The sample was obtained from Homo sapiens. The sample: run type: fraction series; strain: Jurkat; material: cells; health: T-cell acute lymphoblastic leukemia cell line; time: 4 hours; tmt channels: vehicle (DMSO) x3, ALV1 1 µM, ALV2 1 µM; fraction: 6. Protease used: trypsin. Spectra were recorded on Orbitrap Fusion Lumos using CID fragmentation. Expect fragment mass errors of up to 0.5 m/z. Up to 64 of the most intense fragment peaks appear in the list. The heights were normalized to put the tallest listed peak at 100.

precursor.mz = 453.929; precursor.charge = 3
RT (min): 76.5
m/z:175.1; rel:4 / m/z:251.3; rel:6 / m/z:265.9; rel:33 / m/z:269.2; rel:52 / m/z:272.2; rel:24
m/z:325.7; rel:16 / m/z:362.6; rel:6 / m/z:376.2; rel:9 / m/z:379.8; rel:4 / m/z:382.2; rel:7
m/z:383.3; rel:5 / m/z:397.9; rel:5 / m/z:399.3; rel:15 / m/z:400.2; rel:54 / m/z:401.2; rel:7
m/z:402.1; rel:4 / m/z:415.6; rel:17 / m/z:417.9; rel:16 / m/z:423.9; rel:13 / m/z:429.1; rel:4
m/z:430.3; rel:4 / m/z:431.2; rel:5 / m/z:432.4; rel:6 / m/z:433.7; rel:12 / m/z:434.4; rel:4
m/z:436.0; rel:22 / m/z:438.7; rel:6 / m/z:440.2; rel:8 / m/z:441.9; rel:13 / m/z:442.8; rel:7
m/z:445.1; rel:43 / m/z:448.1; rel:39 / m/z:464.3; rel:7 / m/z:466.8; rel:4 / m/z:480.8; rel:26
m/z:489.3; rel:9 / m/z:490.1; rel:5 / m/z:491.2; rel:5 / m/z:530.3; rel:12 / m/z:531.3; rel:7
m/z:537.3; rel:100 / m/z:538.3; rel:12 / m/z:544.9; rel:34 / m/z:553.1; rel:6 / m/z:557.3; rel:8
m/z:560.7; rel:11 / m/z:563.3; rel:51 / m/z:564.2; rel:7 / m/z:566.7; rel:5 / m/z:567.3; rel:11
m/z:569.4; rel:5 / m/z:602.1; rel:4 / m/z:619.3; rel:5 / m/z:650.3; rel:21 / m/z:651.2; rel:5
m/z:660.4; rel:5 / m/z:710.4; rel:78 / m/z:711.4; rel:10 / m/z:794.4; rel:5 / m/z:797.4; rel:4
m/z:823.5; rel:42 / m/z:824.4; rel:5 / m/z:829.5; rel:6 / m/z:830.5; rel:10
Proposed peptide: [TMT6plex]-FSVFIHQPR
Confidence in the match: 99%
Mods: a TMT 6/10/11-plex tag on the N-terminus; Chemical formula: C62[13C]4H99N16[15N]O14; Monoisotopic mass: 1358.7662 Da; Matched intensity: 62%; Protein: UPF0415 protein C7orf25 (C7orf25, Q9BPX7); Protein positions: 390-398; Organism: Homo sapiens; Stretches of unproven order: F1-S2
Interpreted peaks: [(175.1, "y1"), (269.2, "y4++"), (272.2, "y2"), (325.7, "y5++"), (382.2, "y3-H2O"), (399.3, "y6++"), (400.2, "y3"), (401.2, "y3 isotope"), (448.1, "parent-H2O+++"), (464.3, "b2"), (480.8, "b6++"), (537.3, "y4"), (538.3, "y4 isotope"), (544.9, "b7++"), (563.3, "b3"), (564.2, "b3 isotope"), (650.3, "y5"), (651.2, "y5 isotope"), (710.4, "b4"), (711.4, "b4 isotope"), (797.4, "y6"), (823.5, "b5"), (824.4, "b5 isotope")]